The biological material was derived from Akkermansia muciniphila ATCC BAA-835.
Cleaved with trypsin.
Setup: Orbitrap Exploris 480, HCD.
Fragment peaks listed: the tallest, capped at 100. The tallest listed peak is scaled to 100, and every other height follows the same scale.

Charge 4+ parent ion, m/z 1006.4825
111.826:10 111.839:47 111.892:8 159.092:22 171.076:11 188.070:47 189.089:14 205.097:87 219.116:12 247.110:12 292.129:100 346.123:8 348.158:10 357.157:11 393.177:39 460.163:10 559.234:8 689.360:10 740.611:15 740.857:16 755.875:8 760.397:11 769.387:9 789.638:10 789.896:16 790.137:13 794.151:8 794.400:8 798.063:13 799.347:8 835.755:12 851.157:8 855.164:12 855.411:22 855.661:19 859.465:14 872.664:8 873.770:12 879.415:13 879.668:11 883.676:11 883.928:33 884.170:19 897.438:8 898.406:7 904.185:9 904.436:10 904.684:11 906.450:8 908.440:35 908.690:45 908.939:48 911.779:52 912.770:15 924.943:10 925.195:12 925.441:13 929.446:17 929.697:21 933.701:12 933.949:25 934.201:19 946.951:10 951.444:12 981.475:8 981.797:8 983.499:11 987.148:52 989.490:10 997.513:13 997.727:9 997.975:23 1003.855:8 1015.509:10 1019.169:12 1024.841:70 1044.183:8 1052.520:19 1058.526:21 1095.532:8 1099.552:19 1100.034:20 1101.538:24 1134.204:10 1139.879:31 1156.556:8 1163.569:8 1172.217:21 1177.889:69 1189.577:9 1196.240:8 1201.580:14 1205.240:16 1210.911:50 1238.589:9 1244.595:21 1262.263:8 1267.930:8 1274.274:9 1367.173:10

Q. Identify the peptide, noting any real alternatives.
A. M(ox)VTKNVAVYSTGKDKQGSTADGHINNPELTEDNVTSW
Probability: 99%

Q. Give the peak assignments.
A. 205.10 y1 | 292.13 y2 | 393.18 y3 | 247.11 b2 | 348.16 b3 | 689.36 b6 | 760.40 b7 | 859.47 b8 | 755.88 b14++ | 1099.55 b21++ | 798.06 b23+++ | 835.76 b24+++ | 873.77 b25+++ | 1367.17 b26++ | 911.78 b26+++ | 987.15 b28+++ | 1024.84 b29+++ | 1058.53 b30+++ | 1101.54 b31+++ | 1139.88 b32+++ | 1177.89 b33+++ | 1210.91 b34+++ | 1244.60 b35+++ | 997.51 b19-H2O++ | 219.12 a2 | 171.08 internal-ST-H2O | 189.09 internal-ST | 346.12 internal-TED | 159.09 imm W

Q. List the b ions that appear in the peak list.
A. b2, b3, b6, b7, b8, b14, b21, b23, b24, b25, b26, b28, b29, b30, b31, b32, b33, b34 and b35.

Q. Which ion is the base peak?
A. m/z 292.129, ion y2, the last 2 residues (SW), charge 1+.

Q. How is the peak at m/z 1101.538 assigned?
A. The identity of the m/z 1101.538 peak is b31+++: the first 31 residues (MVTKNVAVYSTGKDKQGSTADGHINNPELTE), charge 3+.

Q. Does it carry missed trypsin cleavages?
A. The sequence shows 3: after K4, K13 and K15.